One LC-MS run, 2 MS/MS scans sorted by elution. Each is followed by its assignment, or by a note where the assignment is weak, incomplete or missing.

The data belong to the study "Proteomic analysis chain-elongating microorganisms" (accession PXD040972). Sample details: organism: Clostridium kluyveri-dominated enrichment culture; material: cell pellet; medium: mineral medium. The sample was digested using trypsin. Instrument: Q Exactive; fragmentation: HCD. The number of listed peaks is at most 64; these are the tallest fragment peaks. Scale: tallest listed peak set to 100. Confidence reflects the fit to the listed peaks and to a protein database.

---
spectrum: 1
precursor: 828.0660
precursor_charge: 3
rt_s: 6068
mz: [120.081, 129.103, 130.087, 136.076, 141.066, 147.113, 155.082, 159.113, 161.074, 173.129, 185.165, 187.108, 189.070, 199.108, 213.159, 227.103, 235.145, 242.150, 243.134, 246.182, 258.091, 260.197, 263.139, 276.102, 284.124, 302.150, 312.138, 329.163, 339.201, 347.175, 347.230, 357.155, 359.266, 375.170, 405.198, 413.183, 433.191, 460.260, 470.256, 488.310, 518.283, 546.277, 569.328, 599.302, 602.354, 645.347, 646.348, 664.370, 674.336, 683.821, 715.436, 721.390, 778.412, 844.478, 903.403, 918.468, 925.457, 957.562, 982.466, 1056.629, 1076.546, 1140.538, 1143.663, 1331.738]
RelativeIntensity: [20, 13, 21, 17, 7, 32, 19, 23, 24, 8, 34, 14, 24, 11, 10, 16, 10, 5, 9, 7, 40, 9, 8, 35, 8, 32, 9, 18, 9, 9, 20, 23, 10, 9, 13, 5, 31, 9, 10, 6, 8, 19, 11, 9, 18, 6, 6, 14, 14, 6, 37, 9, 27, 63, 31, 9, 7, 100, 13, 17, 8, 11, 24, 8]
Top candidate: VIPGFMIQGGDPEGTGM(ox)GGPGYSIK with an M+1 precursor
Confidence: 98%
Alternative assignments: none
Modified residues: oxidation on M17
Annotated peaks:
- 120.081: F immonium
- 129.103: y1-H2O
- 130.087: y1-NH3
- 136.076: Y immonium
- 147.113: y1
- 185.165: a2
- 213.159: b2
- 260.197: y2
- 284.124: internal PEG
- 302.150: internal PGF
- 347.230: y3
- 375.170: internal GPGY
- 433.191: internal PGFM
- 546.277: internal PGFMI
- 645.347: b6
- 646.348: b6 13C
- 664.370: y6
- 674.336: internal PGFMIQ
- 683.821: y14++
- 721.390: y7
- 778.412: y8
- 918.468: y10-CH4SO
- 925.457: y9
- 982.466: y10
- 1076.546: y12-CH4SO
- 1140.538: y12

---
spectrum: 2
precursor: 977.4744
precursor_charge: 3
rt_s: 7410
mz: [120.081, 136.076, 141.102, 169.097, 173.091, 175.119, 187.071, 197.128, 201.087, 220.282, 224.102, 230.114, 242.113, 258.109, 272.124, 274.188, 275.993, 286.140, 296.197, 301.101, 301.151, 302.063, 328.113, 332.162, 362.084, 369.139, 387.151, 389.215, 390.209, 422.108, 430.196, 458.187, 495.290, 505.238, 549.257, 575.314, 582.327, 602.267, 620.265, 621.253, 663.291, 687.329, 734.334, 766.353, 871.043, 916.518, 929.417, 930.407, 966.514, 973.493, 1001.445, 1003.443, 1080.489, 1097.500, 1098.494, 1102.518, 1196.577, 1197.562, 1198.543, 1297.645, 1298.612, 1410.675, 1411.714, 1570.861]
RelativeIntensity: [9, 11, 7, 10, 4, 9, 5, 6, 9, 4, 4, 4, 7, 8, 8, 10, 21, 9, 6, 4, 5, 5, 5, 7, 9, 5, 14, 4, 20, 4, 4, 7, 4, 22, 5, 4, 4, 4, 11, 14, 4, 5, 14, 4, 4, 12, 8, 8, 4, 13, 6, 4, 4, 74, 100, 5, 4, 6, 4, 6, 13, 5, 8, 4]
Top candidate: ADAEAYLGETVTQAVITVPAYFN(deam)DSQR
Confidence: 75%
Alternative assignments: none
Annotated peaks:
- 120.081: F immonium
- 136.076: Y immonium
- 141.102: internal PA-CO
- 169.097: internal PA
- 173.091: internal AE-CO
- 175.119: y1
- 187.071: b2
- 197.128: internal VP
- 201.087: internal AE
- 230.114: a3
- 258.109: b3
- 272.124: internal AEA
- 301.151: internal TQA
- 332.162: internal PAY
- 369.139: b4-H2O
- 387.151: b4
- 390.209: y3
- 430.196: a5
- 458.187: b5
- 505.238: y4
- 620.265: y5
- 621.253: b6
- 734.334: b7
- 930.407: y7
- 1001.445: y8
- 1003.443: b10-H2O
- 1080.489: y9-H2O
- 1098.494: y9
- 1102.518: b11-H2O
- 1197.562: y10
- 1298.612: y11